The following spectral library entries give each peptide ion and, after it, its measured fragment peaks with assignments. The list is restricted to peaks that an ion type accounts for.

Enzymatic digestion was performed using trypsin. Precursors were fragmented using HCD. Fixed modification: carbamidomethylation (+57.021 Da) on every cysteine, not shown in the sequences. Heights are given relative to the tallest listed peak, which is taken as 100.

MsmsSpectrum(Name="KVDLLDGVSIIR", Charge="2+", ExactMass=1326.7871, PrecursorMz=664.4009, mzs=[101.108,158.092,173.128,175.119,183.113,200.175,201.123,210.161,211.145,226.118,228.170,229.118,244.129,271.175,288.203,325.188,326.169,343.199,464.265,488.321,644.409,759.437,872.520,985.606,1100.630,1199.707], intensities=[19,15,11,77,6,16,22,12,8,18,10,10,8,17,24,7,9,11,12,10,100,38,38,29,55,17], annotation=["a1","y1-NH3","int. SI-CO","y1","int. SI-H2O","a2","int. SI","b2-H2O","b2-NH3","int. GVS-H2O","b2","int. DL","int. GVS","y2-NH3","y2","b3-H2O","b3-NH3","b3","b9++","y4","y6","y7","y8","y9","y10","y11"])
Certainty: very high, 99%

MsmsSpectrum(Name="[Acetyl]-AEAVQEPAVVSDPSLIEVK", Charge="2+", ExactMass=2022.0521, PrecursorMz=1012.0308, mzs=[141.102,143.118,147.113,157.097,167.081,169.097,171.113,185.092,201.087,201.123,213.087,228.134,230.114,240.097,243.098,243.135,246.181,258.109,268.166,270.181,280.166,286.138,296.125,298.175,299.173,314.135,357.176,357.215,367.236,375.226,385.209,395.193,411.262,413.204,428.216,488.309,540.305,569.292,670.305,767.467,785.479,987.540,1086.608,1353.757], intensities=[3,5,7,3,4,13,6,4,4,3,3,10,4,6,78,3,6,16,15,3,7,7,4,7,4,100,2,6,5,4,3,4,5,20,2,5,6,7,2,2,22,4,3,6], annotation=["int. PA-CO","int. AV-CO","y1","int. PS-CO","int. PS-H2O","int. PA","int. AV","int. PS","int. EA","int. SL","int. DP","int. VQ","int. QE-CO","int. QE-H2O","b2","int. IE","y2","int. QE","int. PAV","int. AVV","int. PSL-H2O","a3","b3-H2O","int. PSL","int. AVQ","b3","int. VQE","y3-H2O","int. PAVV","y3","a4","b4-H2O","int. PSLI","b4","int. EAVQ","y4","int. PSLIE","int. PAVVSD","b6","y7-H2O","y7","y9","y10","y13"])
Certainty: very high, 99%

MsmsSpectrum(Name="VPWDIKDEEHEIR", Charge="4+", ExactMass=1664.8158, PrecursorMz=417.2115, mzs=[158.092,159.091,169.133,175.119,197.128,277.656,288.203,333.170,397.692,399.166,464.213,519.746,528.260,554.305,683.346,812.390,927.417,1055.512], intensities=[27,96,13,100,16,34,93,13,13,60,24,14,48,48,28,40,84,21], annotation=["y1-NH3","immonium W","a2","y1","b2","y4++","y2","y5-H2O++","y6-H2O++","int. PWD","y7++","y8-NH3++","y8++","y4","y5","y6","y7","y8"])
Certainty: very high, 99%